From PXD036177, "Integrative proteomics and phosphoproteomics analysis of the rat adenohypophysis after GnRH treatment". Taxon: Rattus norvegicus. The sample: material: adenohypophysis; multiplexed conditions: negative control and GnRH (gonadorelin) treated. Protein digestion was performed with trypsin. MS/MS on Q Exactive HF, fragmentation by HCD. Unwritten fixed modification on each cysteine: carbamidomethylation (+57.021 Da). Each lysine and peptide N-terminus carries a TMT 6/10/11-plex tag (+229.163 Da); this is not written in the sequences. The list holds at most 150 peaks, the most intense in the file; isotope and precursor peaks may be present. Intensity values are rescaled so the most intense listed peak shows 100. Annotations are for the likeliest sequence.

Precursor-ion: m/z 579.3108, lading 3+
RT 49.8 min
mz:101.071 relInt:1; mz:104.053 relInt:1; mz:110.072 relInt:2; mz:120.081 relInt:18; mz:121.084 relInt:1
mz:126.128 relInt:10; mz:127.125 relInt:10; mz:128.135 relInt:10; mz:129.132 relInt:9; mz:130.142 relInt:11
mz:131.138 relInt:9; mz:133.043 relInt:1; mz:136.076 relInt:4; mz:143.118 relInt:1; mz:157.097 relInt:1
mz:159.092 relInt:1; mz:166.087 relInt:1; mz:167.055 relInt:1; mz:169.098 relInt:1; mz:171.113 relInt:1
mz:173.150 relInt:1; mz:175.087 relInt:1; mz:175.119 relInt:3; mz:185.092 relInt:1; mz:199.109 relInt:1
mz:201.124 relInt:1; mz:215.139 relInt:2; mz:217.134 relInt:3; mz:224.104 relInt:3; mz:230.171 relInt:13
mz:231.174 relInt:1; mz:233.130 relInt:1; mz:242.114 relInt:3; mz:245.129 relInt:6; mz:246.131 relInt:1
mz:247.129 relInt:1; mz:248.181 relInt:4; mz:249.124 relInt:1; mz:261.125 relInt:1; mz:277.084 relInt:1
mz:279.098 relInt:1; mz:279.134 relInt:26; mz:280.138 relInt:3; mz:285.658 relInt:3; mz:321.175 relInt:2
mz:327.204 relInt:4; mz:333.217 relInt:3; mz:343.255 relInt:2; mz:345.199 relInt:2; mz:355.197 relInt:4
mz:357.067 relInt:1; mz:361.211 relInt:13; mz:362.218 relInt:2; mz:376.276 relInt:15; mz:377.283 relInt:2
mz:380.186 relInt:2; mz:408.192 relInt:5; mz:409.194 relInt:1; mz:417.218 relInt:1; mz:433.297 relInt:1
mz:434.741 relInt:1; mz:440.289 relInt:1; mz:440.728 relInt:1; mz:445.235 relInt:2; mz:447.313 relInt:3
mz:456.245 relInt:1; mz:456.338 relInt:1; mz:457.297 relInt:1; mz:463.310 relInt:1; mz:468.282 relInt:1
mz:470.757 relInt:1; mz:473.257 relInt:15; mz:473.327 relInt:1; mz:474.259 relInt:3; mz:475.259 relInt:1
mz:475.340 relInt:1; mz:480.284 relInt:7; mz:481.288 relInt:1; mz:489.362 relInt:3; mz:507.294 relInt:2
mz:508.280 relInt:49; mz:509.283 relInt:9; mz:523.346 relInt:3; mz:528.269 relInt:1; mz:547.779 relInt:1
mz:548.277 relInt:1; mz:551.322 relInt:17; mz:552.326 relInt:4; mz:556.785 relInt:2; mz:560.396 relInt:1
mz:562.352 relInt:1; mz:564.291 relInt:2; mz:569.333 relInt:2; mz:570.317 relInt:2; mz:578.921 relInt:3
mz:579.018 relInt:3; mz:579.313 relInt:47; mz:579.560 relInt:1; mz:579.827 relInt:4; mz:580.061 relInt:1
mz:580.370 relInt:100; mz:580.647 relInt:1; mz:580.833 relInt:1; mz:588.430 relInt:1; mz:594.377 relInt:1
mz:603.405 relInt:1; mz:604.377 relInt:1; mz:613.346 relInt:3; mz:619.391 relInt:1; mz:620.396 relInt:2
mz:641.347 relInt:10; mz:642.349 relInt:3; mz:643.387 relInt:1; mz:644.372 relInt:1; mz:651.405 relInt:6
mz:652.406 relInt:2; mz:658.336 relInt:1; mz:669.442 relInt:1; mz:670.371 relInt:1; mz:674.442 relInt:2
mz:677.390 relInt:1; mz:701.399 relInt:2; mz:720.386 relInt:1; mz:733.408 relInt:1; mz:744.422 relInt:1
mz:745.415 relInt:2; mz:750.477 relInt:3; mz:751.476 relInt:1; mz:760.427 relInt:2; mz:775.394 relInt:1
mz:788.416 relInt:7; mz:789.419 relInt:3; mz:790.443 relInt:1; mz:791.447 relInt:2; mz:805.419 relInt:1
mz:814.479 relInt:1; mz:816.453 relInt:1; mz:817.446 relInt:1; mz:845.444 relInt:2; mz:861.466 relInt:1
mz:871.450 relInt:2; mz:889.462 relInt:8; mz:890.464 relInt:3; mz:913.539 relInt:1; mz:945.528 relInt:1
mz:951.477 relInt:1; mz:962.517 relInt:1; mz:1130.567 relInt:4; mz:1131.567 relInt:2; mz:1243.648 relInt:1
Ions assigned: 279.134 -> y2 +PY | 380.186 -> y3 +T | 345.199 -> b1 +D | 473.257 -> b2 +Q | 570.317 -> b3 +P | 641.347 -> b4 +A | 788.416 -> b5 +F | 889.462 -> b6 +T | 1130.567 -> b9 +PSG | 1243.648 -> b10 +I | 261.125 -> y2-H2O | 475.259 -> y4-H2O | 871.450 -> b6-H2O | 861.466 -> a6 | 579.313 -> parent+++ | 224.104 -> internal PSG-H2O | 242.114 -> internal PSG | 355.197 -> internal PSGI | 468.282 -> internal PSGIL | 569.333 -> internal PSGILT | 101.071 -> imm(Q) | 120.081 -> imm(F) | 136.076 -> imm(Y) | 230.171 -> intact tag | 126.128 -> tag reporter | 127.125 -> tag reporter | 128.135 -> tag reporter | 129.132 -> tag reporter | 130.142 -> tag reporter | 131.138 -> tag reporter | 121.084 -> imm(F) iso1 | 231.174 -> intact tag iso1 | 280.138 -> y2 iso1 | 474.259 -> b2 iso1 | 642.349 -> b4 iso1 | 789.419 -> b5 iso1 | 890.464 -> b6 iso1 | 1131.567 -> b9 iso1
Best match: DQPAFTPSGILTPY (0.99)
Matched intensity: 40%
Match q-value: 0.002
Measured neutral mass: 1734.911 Da
Termini: one end was not made by the enzyme
Stretches of unproven order: P7-G9, P13-Y14